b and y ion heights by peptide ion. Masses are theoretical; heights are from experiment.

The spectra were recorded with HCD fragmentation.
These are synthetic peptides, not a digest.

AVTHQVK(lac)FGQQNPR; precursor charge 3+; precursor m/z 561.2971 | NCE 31
mz = 171.113; height = 283; ion = b2
mz = 175.119; height = 276; ion = y1
mz = 193.611; height = 6; ion = y3^2
mz = 257.640; height = 17; ion = y4^2
mz = 272.172; height = 432; ion = y2
mz = 321.670; height = 5; ion = y5^2
mz = 350.180; height = 20; ion = y6^2
mz = 386.215; height = 291; ion = y3
mz = 409.219; height = 123; ion = b4
mz = 418.735; height = 142; ion = b7^2
mz = 423.714; height = 19; ion = y7^2
mz = 492.269; height = 61; ion = b8^2
mz = 514.273; height = 616; ion = y4
mz = 520.780; height = 20; ion = b9^2
mz = 523.773; height = 19; ion = y8^2
mz = 537.278; height = 434; ion = b5
mz = 573.307; height = 2; ion = y9^2
mz = 584.809; height = 7; ion = b10^2
mz = 636.346; height = 618; ion = b6
mz = 637.336; height = 278; ion = y10^2
mz = 642.332; height = 383; ion = y5
mz = 648.838; height = 24; ion = b11^2
mz = 699.353; height = 999; ion = y6
mz = 705.860; height = 20; ion = b12^2
mz = 705.865; height = 20; ion = y11^2
mz = 756.389; height = 110; ion = y12^2
mz = 805.924; height = 13; ion = y13^2
mz = 836.462; height = 415; ion = b7
mz = 846.422; height = 733; ion = y7
mz = 983.531; height = 79; ion = b8
mz = 1040.552; height = 57; ion = b9
mz = 1046.538; height = 98; ion = y8
mz = 1145.606; height = 31; ion = y9
mz = 1168.611; height = 18; ion = b10
mz = 1273.665; height = 67; ion = y10

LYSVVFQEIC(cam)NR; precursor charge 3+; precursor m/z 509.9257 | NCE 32
mz = 175.119; height = 952; ion = y1
mz = 225.100; height = 123; ion = y3^2
mz = 277.155; height = 216; ion = b2
mz = 281.642; height = 91; ion = y4^2
mz = 289.162; height = 160; ion = y2
mz = 364.187; height = 91; ion = b3
mz = 410.193; height = 54; ion = y6^2
mz = 449.193; height = 999; ion = y3
mz = 463.255; height = 111; ion = b4
mz = 483.727; height = 15; ion = y7^2
mz = 562.277; height = 674; ion = y4
mz = 562.324; height = 163; ion = b5
mz = 626.311; height = 21; ion = y10^2
mz = 691.319; height = 710; ion = y5
mz = 709.392; height = 46; ion = b6
mz = 819.378; height = 264; ion = y6
mz = 966.446; height = 241; ion = y7
mz = 1065.515; height = 34; ion = y8

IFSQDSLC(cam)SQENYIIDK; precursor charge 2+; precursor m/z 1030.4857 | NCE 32
mz = 147.113; height = 885; ion = y1
mz = 261.160; height = 372; ion = b2
mz = 262.140; height = 999; ion = y2
mz = 348.192; height = 156; ion = b3
mz = 375.224; height = 423; ion = y3
mz = 488.308; height = 336; ion = y4
mz = 555.277; height = 16; ion = y9^2
mz = 635.293; height = 25; ion = y10^2
mz = 651.371; height = 158; ion = y5
mz = 735.351; height = 135; ion = y12^2
mz = 765.414; height = 130; ion = y6
mz = 792.864; height = 14; ion = y13^2
mz = 894.457; height = 180; ion = y7
mz = 900.409; height = 44; ion = y15^2
mz = 951.424; height = 17; ion = b8
mz = 1022.515; height = 214; ion = y8
mz = 1109.547; height = 282; ion = y9
mz = 1269.578; height = 432; ion = y10
mz = 1382.662; height = 239; ion = y11
mz = 1469.694; height = 134; ion = y12
mz = 1584.721; height = 153; ion = y13